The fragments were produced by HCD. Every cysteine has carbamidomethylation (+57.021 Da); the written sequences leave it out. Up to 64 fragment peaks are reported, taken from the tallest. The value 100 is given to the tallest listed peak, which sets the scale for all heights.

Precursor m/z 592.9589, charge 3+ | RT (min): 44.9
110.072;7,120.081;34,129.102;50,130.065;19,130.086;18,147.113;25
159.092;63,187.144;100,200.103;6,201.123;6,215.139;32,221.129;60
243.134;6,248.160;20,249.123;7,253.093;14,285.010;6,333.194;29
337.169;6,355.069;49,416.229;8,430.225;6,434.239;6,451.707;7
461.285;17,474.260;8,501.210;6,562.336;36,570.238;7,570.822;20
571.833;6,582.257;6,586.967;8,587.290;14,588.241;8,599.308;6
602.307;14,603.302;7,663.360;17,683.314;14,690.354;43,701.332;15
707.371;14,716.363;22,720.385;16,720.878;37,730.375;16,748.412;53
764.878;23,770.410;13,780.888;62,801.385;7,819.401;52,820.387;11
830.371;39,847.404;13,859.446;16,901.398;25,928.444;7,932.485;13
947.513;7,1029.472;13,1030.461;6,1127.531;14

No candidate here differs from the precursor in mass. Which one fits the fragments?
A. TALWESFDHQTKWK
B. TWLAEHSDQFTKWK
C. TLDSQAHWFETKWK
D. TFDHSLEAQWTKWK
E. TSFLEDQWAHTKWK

Answer: D
The number of matched b and y ions is 4 for A, 4 for B, 5 for C, 16 for D and 4 for E.

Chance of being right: 99%
Fragment assignments:
- 110.072: imm. H
- 120.081: imm. F
- 129.102: y1-H2O+
- 130.086: y1-NH3+
- 147.113: y1+
- 159.092: imm. W
- 200.103: internal AQ
- 201.123: internal SL
- 215.139: internal LE-CO
- 221.129: a2+
- 243.134: internal LE
- 249.123: b2+
- 253.093: internal DH
- 333.194: y2+
- 416.229: internal WTK
- 430.225: y6-NH3++
- 461.285: y3+
- 474.260: y7++
- 501.210: b4+
- 562.336: y4+
- 570.238: b5-H2O+
- 586.967: prec-H2O+++
- 587.290: prec-NH3+++
- 588.241: b5+
- 602.307: internal WTKW
- 683.314: b6-H2O+
- 701.332: b6+
- 707.371: y11++
- 748.412: y5+
- 764.878: y12++
- 830.371: b7+
- 859.446: y6-NH3+
- 901.398: b8+
- 947.513: y7+
- 1029.472: b9+